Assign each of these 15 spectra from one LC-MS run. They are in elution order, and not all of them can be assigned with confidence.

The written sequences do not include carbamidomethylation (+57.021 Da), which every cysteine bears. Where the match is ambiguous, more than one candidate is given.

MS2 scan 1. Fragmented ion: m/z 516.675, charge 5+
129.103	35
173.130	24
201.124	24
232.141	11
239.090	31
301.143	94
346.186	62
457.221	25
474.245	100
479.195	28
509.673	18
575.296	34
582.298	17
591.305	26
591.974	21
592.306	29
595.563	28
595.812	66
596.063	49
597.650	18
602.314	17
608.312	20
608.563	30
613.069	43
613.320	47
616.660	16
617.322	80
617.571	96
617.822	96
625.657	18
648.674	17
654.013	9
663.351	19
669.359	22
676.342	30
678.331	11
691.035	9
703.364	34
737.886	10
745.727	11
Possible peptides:
1. LSSGKFYGHKEKDKGLQTTQNGR [high, 90%]
Marked peaks:
y2	232.141
y3	346.186
y4	474.245
y5	575.296
y6	676.342
y13^2	737.886
y17^3	654.013
y19^3	745.727
b2	201.124
b11^2	617.822
y4-NH3	457.221
a2	173.130

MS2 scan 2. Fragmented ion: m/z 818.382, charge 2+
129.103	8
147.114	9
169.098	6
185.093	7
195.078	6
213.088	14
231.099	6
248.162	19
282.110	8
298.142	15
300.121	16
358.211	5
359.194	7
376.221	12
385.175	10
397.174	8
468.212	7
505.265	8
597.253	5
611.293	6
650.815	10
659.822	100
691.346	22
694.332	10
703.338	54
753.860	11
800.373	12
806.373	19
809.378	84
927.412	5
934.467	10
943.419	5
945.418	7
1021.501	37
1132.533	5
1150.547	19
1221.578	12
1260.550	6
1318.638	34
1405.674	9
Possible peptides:
1. ETSPAESKDWEQTK [very high, 99%]
Marked peaks:
y1	147.114
y2	248.162
y3	376.221
y4	505.265
y5	691.346
y6	806.373
y7	934.467
y8	1021.501
y9	1150.547
y10	1221.578
y10^2	611.293
y11	1318.638
y11^2	659.822
y12	1405.674
y12^2	703.338
y13^2	753.860
b2	231.099
b9	945.418
b11	1260.550
y1-H2O	129.103
y3-H2O	358.211
y3-NH3	359.194
y9-H2O	1132.533
y11-H2O^2	650.815
y12-H2O^2	694.332
b2-H2O	213.088
b3-H2O	300.121
b4-H2O	397.174
b5-H2O	468.212
b6-H2O	597.253
b9-H2O	927.412
parent-H2O^2	809.378
int(PA)	169.098
int(SP)	185.093
int(PAE)	298.142
int(SPAE)	385.175

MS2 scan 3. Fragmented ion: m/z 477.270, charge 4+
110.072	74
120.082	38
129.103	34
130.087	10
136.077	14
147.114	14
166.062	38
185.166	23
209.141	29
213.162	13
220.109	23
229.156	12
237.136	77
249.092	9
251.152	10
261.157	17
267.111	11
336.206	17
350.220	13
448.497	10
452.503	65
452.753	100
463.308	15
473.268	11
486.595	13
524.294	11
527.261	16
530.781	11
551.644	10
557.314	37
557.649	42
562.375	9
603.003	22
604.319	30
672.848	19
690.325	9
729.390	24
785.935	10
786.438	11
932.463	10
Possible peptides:
1. VHVILHFKNKYHENK [very high, 99%]
Marked peaks:
y1	147.114
y2	261.157
y4	527.261
y5	690.325
y7	932.463
y8^2	530.781
y9^2	604.319
y10^2	672.848
y11^2	729.390
y11^3	486.595
y12^2	785.935
y12^3	524.294
y13^3	557.314
y14^3	603.003
y14^4	452.503
b2	237.136
b3	336.206
b5	562.375
b6^2	350.220
y1-H2O	129.103
y1-NH3	130.087
a2	209.141
int(VI-CO)	185.166
int(VI)	213.162
int(LH)	251.152
int(HE)	267.111
int(HVIL)	463.308
H immonium	110.072
F immonium	120.082
Y immonium	136.077
y14^4 M+1	452.753
y13^3 M+1	557.649
y12^2 M+1	786.438

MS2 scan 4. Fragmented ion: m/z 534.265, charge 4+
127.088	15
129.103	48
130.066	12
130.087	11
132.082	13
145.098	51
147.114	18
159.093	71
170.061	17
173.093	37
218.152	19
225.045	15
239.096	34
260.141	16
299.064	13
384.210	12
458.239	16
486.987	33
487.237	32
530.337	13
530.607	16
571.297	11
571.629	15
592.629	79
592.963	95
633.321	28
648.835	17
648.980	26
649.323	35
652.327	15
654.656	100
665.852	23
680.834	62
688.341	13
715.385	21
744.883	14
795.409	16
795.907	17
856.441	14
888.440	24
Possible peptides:
1. ATWGETKGPEREM(+15.99)DAIQAK [very high, 99%]
Marked peaks:
y1	147.114
y2	218.152
y5	530.337
y11^2	652.327
y12^2	680.834
y13^2	744.883
y14^2	795.409
y14^3	530.607
y16^2	888.440
y16^3	592.629
y17^3	654.656
y18^3	688.341
b2	173.093
y1-H2O	129.103
y1-NH3	130.087
y12-CH4SO^2	648.835
y16-CH4SO^2	856.441
a2	145.098
W immonium	159.093
y16^3 M+1	592.963
y14^2 M+1	795.907

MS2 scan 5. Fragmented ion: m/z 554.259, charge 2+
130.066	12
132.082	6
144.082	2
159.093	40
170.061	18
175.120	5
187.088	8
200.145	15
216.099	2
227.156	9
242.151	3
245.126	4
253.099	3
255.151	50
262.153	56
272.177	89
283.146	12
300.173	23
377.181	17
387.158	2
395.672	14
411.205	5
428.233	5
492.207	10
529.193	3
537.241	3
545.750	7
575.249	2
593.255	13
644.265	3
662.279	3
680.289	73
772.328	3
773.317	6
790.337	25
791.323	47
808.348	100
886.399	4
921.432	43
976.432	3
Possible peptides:
1. WLQSTN(+0.98)DSR [very high, 99%]
Marked peaks:
y1	175.120
y2	262.153
y3	377.181
y4	492.207
y5	593.255
y6	680.289
y7	808.348
y8	921.432
b2	300.173
b3	428.233
y2-NH3	245.126
y5-H2O	575.249
y6-H2O	662.279
y7-H2O	790.337
y7-NH3	791.323
y7-H2O^2	395.672
b3-NH3	411.205
a2	272.177
parent-NH3^2	545.750
int(QS)	216.099
int(LQ)	242.151
W immonium	159.093

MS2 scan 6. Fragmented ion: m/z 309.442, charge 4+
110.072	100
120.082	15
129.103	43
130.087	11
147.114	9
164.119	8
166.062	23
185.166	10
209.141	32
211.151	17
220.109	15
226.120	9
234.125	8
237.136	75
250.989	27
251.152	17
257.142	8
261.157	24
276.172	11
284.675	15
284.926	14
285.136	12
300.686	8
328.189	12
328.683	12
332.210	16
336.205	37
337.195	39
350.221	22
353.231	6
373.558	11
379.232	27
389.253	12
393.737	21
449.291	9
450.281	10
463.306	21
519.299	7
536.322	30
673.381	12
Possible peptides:
1. VHVILHFKNK [very high, 99%]
Marked peaks:
y1	147.114
y2	261.157
y3	389.253
y4	536.322
y5	673.381
y5^2	337.195
y6^2	393.737
y7^2	450.281
y9^3	379.232
y9^4	284.675
b2	237.136
b3	336.205
b4	449.291
b6^2	350.221
y1-H2O	129.103
y1-NH3	130.087
y4-NH3	519.299
y5-NH3^2	328.683
a2	209.141
int(LH)	251.152
int(HF-CO)	257.142
int(FK)	276.172
int(HF)	285.136
int(HVIL)	463.306
H immonium	110.072
F immonium	120.082
y9^4 M+1	284.926

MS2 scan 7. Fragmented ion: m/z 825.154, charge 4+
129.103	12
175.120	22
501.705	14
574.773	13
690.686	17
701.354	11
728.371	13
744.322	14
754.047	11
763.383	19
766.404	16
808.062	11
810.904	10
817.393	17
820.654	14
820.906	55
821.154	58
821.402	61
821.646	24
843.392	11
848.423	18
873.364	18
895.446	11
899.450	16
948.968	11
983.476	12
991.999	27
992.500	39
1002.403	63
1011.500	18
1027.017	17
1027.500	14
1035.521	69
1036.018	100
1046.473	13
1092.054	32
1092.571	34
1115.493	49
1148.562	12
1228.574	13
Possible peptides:
1. AREEEEEELLSGKINRHEHYFNQFHR [high, 90%]
Marked peaks:
y1	175.120
y5	701.354
y6	848.423
y7	1011.500
y8	1148.562
y8^2	574.773
y13^2	899.450
y15^2	991.999
y16^2	1035.521
y16^3	690.686
y17^2	1092.054
y17^3	728.371
b6	744.322
b7	873.364
b8	1002.403
b8^2	501.705
b9	1115.493
b10	1228.574
b20^3	817.393
y15-NH3^2	983.476
y16-NH3^2	1027.017
parent-H2O^4	820.654
parent-NH3^4	820.906
parent-NH3^4 M+1	821.154
parent-NH3^4 M+2	821.402
parent-NH3^4 M+3	821.646
y15^2 M+1	992.500
y16^2 M+1	1036.018

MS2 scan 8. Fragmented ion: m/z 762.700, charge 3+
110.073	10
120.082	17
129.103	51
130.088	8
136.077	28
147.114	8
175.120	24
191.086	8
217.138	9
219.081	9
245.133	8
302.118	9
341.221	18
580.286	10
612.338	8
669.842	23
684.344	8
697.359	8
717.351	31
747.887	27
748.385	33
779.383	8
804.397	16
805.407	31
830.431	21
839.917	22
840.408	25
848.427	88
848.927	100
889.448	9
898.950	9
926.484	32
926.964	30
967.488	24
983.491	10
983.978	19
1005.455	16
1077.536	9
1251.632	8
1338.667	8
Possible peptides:
1. MSTNGVSN(+0.98)GVSNGLHLHSNGFR [high, 90%]
2. MSTN(+0.98)GVSNGVSNGLHLHSNGFR [very low, 5%]
These differ only in where the modification sits.
Marked peaks (best match):
y1	175.120
y5	580.286
y6	717.351
y7	830.431
y8	967.488
y11	1251.632
y12	1338.667
y12^2	669.842
y14^2	747.887
y15^2	805.407
y16^2	848.927
y18^2	926.964
y19^2	983.978
b2	219.081
y16-H2O^2	839.917
y16-NH3^2	840.408
y17-H2O^2	889.448
b3-H2O	302.118
a2	191.086
H immonium	110.073
F immonium	120.082
y14^2 M+1	748.385

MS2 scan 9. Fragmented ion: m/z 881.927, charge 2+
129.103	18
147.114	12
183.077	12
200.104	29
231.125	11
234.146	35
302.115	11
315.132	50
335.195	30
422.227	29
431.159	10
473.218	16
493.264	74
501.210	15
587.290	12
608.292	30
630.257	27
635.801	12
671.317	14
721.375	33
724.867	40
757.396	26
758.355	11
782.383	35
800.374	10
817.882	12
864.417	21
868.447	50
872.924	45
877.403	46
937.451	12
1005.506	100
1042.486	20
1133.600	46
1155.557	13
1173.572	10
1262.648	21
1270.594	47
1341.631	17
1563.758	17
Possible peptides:
1. AQDWEKHFLDASTSK [very high, 99%]
Marked peaks:
y1	147.114
y2	234.146
y3	335.195
y4	422.227
y5	493.264
y6	608.292
y7	721.375
y8	868.447
y9	1005.506
y10	1133.600
y11	1262.648
y12^2	724.867
y13	1563.758
y13^2	782.383
b2	200.104
b3	315.132
b4	501.210
b5	630.257
b6	758.355
b8	1042.486
b9	1155.557
b10	1270.594
b10^2	635.801
b11	1341.631
b11^2	671.317
y1-H2O	129.103
b2-NH3	183.077
b7-H2O	877.403
a4	473.218
parent-H2O^2	872.924
int(DW)	302.115
int(DWE)	431.159

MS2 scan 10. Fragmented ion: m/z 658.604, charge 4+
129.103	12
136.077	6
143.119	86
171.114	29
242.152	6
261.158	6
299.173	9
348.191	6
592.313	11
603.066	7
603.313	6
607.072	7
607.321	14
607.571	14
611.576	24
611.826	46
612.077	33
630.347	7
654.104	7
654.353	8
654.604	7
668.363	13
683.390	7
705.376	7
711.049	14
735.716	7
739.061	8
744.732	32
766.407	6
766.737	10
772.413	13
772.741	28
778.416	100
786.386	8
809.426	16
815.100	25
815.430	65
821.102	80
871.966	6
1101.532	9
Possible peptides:
1. GLQTTQNGRFYAISARFKPFSNK [high, 90%]
Marked peaks:
y2	261.158
y3	348.191
y5	592.313
y12^2	683.390
y16^3	630.347
y17^3	668.363
y18^3	711.049
y19^3	744.732
y20^3	778.416
y21^3	821.102
b2	171.114
b3	299.173
y1-H2O	129.103
a2	143.119
parent-H2O^4	654.104
parent-NH3^4	654.353
int(LQ)	242.152
Y immonium	136.077
parent-NH3^4 M+1	654.604

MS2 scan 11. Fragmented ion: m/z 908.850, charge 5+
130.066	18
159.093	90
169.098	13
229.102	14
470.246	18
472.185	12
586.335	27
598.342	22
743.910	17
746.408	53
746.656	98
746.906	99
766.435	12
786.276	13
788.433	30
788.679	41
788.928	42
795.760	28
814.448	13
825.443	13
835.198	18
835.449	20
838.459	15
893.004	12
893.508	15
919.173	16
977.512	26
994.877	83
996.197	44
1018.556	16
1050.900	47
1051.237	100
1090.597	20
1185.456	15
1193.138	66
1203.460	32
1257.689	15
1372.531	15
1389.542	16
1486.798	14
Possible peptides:
1. QSDWNGDLDGDWPAPMLQKPPYQDGLKPEGIHKDVWLHR via the M+1 peak [high, 90%]
Marked peaks:
y6	825.443
y8	1090.597
y12	1486.798
y12^2	743.910
y15^2	893.004
y20^2	1193.138
y20^3	795.760
y21^3	838.459
y25^3	994.877
y26^3	1018.556
y27^3	1050.900
b11	1203.460
b12	1389.542
b7-NH3	786.276
b11-H2O	1185.456
b12-NH3	1372.531
int(PMLQ)	470.246
int(PMLQK)	598.342
W immonium	159.093
y15^2 M+1	893.508
y27^3 M+1	1051.237

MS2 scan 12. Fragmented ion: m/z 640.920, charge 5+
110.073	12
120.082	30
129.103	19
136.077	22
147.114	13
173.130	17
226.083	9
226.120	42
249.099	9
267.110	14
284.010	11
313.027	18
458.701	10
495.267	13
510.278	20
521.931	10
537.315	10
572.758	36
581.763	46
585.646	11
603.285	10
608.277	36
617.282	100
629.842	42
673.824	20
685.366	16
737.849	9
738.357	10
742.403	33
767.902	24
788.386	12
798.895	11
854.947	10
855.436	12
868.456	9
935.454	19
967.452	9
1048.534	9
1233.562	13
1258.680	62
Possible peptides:
1. EHSSLGHADLDALQQN(+0.98)PQPLIFHMEMLK [low, 45%]
2. EHSSLGHADLDALQQ(+0.98)NPQPLIFHMEMLK [very low, 25%]
3. EHSSLGHADLDALQ(+0.98)QNPQPLIFHMEMLK [very low, 10%]
4. EHSSLGHADLDALQQNPQPLIFHMEMLK via the M+1 peak [very low, 10%]
Marked peaks (best match):
y1	147.114
y6	788.386
y7	935.454
y8	1048.534
y10	1258.680
y10^2	629.842
y12^2	742.403
y12^3	495.267
b2	267.110
b11^2	581.763
b12	1233.562
b12^2	617.282
b13^2	673.824
b14^2	737.849
y1-H2O	129.103
y14-NH3^2	855.436
b2-H2O	249.099
b9-H2O^2	458.701
b11-H2O^2	572.758
b12-H2O^2	608.277
int(PQ)	226.120
H immonium	110.073
F immonium	120.082
b14^2 M+1	738.357

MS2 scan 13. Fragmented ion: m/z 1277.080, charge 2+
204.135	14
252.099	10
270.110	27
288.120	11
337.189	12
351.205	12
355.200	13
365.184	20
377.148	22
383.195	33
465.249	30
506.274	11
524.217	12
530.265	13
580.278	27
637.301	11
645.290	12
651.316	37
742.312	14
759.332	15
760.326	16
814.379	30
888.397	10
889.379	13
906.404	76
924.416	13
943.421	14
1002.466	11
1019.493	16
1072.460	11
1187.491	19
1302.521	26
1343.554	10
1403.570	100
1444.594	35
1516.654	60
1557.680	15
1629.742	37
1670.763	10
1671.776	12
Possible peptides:
1. (+42.01)-SGTIFDNFLITDDEEYADNFGK [very high, 99%]
Marked peaks:
y2	204.135
y3	351.205
y4	465.249
y5	580.278
y6	651.316
y7	814.379
y8	943.421
y9	1072.460
y10	1187.491
y11	1302.521
y12	1403.570
y13	1516.654
y14	1629.742
b3	288.120
b8	924.416
b3-H2O	270.110
b4-H2O	383.195
b5-H2O	530.265
b6-H2O	645.290
b7-H2O	759.332
b7-NH3	760.326
b8-H2O	906.404
b9-H2O	1019.493
int(FDN)	377.148
int(FDNF)	524.217

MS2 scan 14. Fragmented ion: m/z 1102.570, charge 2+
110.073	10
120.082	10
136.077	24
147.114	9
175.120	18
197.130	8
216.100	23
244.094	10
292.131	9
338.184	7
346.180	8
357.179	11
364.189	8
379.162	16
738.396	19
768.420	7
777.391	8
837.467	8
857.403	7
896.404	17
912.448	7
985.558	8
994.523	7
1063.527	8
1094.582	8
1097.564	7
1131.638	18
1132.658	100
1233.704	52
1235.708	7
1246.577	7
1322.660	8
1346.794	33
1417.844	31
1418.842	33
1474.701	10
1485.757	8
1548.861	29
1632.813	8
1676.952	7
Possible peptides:
1. IYSYQMALTPVVVTLWYR via the M+1 peak [high, 85%]
2. IYSYQ(+0.98)MALTPVVVTLWYR [very low, 5%]
The extra dalton could be deamidation or an isotope peak.
Marked peaks (best match):
y1	175.120
y2	338.184
y5	738.396
y6	837.467
y9	1132.658
y10	1233.704
y11	1346.794
y12	1417.844
y13	1548.861
y14	1676.952
b3	364.189
b7	857.403
b3-H2O	346.180
int(PV)	197.130
int(YQ)	292.131
int(SYQ)	379.162
Y immonium	136.077
y12 M+1	1418.842

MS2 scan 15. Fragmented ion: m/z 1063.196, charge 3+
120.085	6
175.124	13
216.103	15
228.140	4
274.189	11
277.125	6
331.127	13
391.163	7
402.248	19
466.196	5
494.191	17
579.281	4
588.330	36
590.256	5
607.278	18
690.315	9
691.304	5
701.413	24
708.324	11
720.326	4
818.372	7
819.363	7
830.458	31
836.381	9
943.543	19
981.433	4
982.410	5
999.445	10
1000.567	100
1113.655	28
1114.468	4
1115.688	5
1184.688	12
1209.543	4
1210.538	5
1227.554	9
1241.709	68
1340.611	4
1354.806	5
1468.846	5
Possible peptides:
1. NTDYLTQYDLSEFENIGAIGLELWQVR [very high, 99%]
Marked peaks:
y2	274.189
y3	402.248
y4	588.330
y5	701.413
y6	830.458
y7	943.543
y8	1000.567
y9	1113.655
y10	1184.688
y11	1241.709
y12	1354.806
y13	1468.846
b3	331.127
b4	494.191
b5	607.278
b6	708.324
b7	836.381
b8	999.445
b9	1114.468
b10	1227.554
b5-NH3	590.256
b6-H2O	690.315
b6-NH3	691.304
b7-H2O	818.372
b7-NH3	819.363
b8-H2O	981.433
b10-H2O	1209.543
b10-NH3	1210.538
a4	466.196
a5	579.281
int(FEN)	391.163

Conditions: The origin of the sample is Homo sapiens. Cleavage enzyme: trypsin. Which fragmentation method? HCD.